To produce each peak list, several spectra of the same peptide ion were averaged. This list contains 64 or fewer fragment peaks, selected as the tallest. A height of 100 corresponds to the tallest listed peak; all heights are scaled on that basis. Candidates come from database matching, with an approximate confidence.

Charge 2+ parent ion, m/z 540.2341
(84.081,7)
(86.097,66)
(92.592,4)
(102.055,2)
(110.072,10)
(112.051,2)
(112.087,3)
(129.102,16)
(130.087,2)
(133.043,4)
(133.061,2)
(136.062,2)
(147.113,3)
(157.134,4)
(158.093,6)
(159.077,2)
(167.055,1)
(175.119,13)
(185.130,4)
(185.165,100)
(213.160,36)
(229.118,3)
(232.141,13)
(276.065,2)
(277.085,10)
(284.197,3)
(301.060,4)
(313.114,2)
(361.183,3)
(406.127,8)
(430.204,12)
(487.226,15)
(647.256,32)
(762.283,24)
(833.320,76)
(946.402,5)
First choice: VIADC(cam)GCEGR
Reliability: 99%
Modified residues: carbamidomethylation on C5
Calculated mass: 1078.4536 Da
Matched intensity: 52%
Backbone bonds with an ion: 5 of 9
Protein match: D-tagatose-1,6-bisphosphate aldolase subunit GatY (gatY, P0C8J6)
Protein positions: 274-283
Fragment matches: 185.165 is a2, 86.097 is immonium L/I, 213.160 is b2, 232.141 is y2, 175.119 is y1, 158.093 is y1-NH3, 133.043 is immonium C(cam), 157.134 is int(IA-CO), 185.130 is int(IA), 112.087 is immonium R-NH3, 284.197 is b3, 361.183 is y3, 102.055 is immonium E, 276.065 is int(DC(cam))

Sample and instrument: Material from Escherichia coli was analysed. Fragmented by HCD.